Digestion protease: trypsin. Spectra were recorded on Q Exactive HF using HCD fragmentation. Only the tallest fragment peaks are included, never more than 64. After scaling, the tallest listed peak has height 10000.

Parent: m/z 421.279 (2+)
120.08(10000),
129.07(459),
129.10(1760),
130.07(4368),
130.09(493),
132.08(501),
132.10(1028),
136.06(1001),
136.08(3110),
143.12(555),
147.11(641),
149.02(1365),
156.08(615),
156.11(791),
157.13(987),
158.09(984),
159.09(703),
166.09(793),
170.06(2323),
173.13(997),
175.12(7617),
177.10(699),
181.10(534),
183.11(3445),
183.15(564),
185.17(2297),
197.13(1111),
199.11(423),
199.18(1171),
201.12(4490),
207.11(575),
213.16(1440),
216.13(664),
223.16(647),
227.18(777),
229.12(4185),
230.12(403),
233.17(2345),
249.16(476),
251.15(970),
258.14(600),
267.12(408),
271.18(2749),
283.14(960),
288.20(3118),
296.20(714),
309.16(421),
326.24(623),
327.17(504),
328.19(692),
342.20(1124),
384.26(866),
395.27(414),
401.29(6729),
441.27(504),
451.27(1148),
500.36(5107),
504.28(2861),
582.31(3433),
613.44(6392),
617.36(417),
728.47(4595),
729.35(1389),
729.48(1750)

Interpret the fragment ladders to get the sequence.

Precursor: m/z 421.279; charge: 2+; neutral mass: 840.543 Da.

y ladder (C-terminus first), start = water + proton (19.018):
y1 175.12: +156.10 = R
y2 288.20: +113.08 = L/I
y3 401.29: +113.09 = L/I
y4 500.36: +99.07 = V
y5 613.44: +113.08 = L/I
y6 728.47: +115.03 = D
Spacing between the final y ion and MH+: 113.08 = L/I

b series from the N-terminal end, starting value H+ (1.007):
b2 229.12: +228.11 = a mass that would fit D + L/I, or E + V, or M + P
b3 342.20: +113.08 = L/I
b4 441.27: +99.07 = V
Going from the last b ion to the whole peptide (MH+ minus water): 382.27 = an unassigned stretch

The matching sequence is LDLVIIR, which has a calculated mass of 840.543 Da. Note that the steps do not separate L from I.

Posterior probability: 0.99
Peak assignments: {"158.09": "y1-NH3", "175.12": "y1", "185.17": "internal-LV-CO", "199.18": "internal-II-CO", "201.12": "a2", "213.16": "internal-LV", "227.18": "internal-II", "229.12": "b2", "271.18": "y2-NH3", "288.20": "y2", "326.24": "internal-LVI", "328.19": "internal-DLV", "342.20": "b3", "384.26": "y3-NH3", "401.29": "y3", "441.27": "b4", "500.36": "y4", "613.44": "y5", "728.47": "y6"}